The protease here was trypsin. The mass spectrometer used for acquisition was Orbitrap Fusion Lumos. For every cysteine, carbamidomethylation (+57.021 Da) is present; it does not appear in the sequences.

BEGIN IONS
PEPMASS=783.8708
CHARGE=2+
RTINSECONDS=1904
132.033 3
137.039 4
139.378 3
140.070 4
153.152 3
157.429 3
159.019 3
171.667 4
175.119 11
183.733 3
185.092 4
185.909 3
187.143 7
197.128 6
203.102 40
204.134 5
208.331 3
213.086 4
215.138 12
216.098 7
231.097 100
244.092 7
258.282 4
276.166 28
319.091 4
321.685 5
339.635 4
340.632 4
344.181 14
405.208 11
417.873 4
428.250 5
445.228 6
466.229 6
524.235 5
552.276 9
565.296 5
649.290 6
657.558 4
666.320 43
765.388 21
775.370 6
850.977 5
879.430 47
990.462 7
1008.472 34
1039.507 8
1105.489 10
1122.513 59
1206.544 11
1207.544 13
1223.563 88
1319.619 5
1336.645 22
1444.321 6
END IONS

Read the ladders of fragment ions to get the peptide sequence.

A precursor at m/z 783.8708 with charge 2+ means a neutral mass of 1565.727 Da.

The y ions, taken from the C-terminus, build up from water plus a proton (19.018):
y1 175.119: +156.101 = R
y2 276.166: +101.047 = T
y3 405.208: +129.042 = E
y4 552.276: +147.068 = F
y5 666.320: +114.044 = N
y6 765.388: +99.068 = V
y7 879.430: +114.042 = N
y8 1008.472: +129.042 = E
y9 1122.513: +114.041 = N
y10 1223.563: +101.050 = T
y11 1336.645: +113.082 = L/I
From the last y ion up to MH+: 230.09 = a gap, perhaps E + T, or M + V

Start at 1.007 (a proton) and follow the b series from the N-terminus:
b2 231.097: +230.090 = a gap, perhaps E + T, or M + V
b3 344.181: +113.084 = L/I
b4 445.228: +101.047 = T

So far the sequence reads <230.090>LTNENVNFETR, with masses in place of the unread parts. L is written for L/I.

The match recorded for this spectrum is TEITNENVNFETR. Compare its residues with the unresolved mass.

Gap 230.090 -> TE (230.090)
Calculated mass 1565.732 Da; observed 1565.727 Da.

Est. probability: 0.99
Ions assigned: 175.12 [y1+ +R], 276.17 [y2+ +T], 405.21 [y3+ +E], 552.28 [y4+ +F], 666.32 [y5+ +N], 765.39 [y6+ +V], 879.43 [y7+ +N], 1008.47 [y8+ +E], 1122.51 [y9+ +N], 1223.56 [y10+ +T], 1336.65 [y11+ +I], 231.10 [b2+ +TE], 344.18 [b3+ +I], 445.23 [b4+ +T], 649.29 [y5-NH3+], 990.46 [y8-H2O+], 1105.49 [y9-NH3+], 1206.54 [y10-NH3+], 1319.62 [y11-NH3+], 213.09 [b2-H2O+], 203.10 [a2+], 187.14 [int. IT-CO], 197.13 [int. IT-H2O], 215.14 [int. IT], 216.10 [int. TN], 244.09 [int. NE], 1207.54 [y10-NH3+ iso1]